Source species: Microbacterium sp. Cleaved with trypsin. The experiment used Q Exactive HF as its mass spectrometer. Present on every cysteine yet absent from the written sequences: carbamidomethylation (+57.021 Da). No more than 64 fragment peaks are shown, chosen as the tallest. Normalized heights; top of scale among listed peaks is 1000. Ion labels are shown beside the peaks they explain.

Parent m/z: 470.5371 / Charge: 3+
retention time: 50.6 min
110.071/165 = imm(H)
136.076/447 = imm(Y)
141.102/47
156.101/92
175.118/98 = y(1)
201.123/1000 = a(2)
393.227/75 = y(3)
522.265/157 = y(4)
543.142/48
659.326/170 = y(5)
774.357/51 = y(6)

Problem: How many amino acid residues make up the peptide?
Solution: 11 residues in total.

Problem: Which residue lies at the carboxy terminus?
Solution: Arginine, R.

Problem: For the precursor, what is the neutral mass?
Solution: With 1.00728 as the proton mass, (m/z − 1.00728) × 3 = 1408.589 Da.

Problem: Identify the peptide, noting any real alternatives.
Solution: DIYDEDHEAFR 99%

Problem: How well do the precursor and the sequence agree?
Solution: The computed m/z is 470.5371; the error is therefore 0.0 ppm.

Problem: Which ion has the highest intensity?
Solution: The ion observed at m/z 201.123 is a(2). It represents the first 2 residues (DI), charge 1+, minus CO.